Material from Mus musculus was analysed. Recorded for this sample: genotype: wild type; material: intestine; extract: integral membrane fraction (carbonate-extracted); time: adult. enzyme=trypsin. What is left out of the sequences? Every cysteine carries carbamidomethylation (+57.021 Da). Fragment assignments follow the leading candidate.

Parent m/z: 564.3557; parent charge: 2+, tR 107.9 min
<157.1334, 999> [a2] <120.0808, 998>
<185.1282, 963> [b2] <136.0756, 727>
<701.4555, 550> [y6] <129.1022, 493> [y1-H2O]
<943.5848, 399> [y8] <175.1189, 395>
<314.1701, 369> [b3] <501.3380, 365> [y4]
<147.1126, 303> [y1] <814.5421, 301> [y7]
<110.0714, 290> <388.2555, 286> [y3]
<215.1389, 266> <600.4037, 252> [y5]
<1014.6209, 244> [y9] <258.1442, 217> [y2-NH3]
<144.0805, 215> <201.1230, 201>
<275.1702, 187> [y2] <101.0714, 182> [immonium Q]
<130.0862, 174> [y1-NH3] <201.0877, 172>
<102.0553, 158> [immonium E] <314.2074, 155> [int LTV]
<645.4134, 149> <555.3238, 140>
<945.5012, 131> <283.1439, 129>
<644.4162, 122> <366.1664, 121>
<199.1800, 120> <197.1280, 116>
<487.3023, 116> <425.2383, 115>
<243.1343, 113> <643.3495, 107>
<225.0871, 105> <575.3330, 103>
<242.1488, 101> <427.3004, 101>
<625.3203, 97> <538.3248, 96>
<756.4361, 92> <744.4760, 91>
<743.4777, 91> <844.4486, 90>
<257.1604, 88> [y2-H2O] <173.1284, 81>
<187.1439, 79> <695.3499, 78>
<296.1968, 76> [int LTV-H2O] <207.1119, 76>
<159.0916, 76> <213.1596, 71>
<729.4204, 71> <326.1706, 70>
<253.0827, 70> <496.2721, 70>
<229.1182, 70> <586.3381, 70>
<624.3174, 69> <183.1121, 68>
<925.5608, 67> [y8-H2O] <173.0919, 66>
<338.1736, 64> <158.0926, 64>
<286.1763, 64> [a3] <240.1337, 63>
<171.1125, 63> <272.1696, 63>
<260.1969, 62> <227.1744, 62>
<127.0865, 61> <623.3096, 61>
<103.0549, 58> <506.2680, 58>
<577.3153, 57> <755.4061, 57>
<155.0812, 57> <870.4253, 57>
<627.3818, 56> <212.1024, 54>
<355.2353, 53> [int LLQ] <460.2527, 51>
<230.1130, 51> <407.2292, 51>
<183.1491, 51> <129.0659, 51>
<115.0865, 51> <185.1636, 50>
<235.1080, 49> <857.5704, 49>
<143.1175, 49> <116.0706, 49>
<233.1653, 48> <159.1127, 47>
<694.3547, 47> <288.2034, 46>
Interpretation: LAELTVLLQK
Posterior probability: 0.99
PTMs: none | Error: +0.6 ppm | Matched intensity: 45% | Bond coverage: 9 of 9 | Source protein: SUN domain-containing protein 1 (Sun1, Q9D666) | Position in protein: 508-517 | Protein's organism: Mus musculus | Measured neutral mass: 1126.697 Da